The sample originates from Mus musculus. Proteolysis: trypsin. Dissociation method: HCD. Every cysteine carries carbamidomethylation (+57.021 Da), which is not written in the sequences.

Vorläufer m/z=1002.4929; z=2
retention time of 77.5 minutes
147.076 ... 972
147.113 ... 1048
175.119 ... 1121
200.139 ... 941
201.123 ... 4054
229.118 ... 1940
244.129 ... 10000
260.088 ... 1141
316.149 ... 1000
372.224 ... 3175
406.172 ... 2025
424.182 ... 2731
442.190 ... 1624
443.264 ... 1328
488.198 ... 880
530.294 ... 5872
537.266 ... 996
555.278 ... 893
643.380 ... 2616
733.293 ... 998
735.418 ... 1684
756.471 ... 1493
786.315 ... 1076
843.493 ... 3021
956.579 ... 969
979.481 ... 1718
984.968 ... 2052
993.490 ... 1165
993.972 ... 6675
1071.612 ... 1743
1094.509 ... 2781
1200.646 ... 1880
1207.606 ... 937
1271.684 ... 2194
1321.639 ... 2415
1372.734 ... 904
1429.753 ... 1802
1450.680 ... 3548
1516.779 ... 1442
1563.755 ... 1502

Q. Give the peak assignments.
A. 147.076 = y1+ +Q; 244.129 = y2+ +P; 372.224 = y3+ +K; 443.264 = y4+ +A; 530.294 = y5+ +S; 643.380 = y6+ +L; 756.471 = y7+ +L; 843.493 = y8+ +S; 956.579 = y9+ +L; 1071.612 = y10+ +D; 1200.646 = y11+ +E; 1271.684 = y12+ +A; 1372.734 = y13+ +T; 1429.753 = y14+ +G; 1516.779 = y15+ +S; 229.118 = b2+ +DL; 316.149 = b3+ +S; 488.198 = b5+ +GD; 733.293 = b8+ +SGT; 201.123 = a2+; 993.490 = parent-H2O++; 993.972 = parent-NH3++; 200.139 = internal-AK; 260.088 = internal-SGD

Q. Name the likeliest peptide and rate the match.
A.
1. DLSGDSGTAEDLSLLSAKPQ | 99%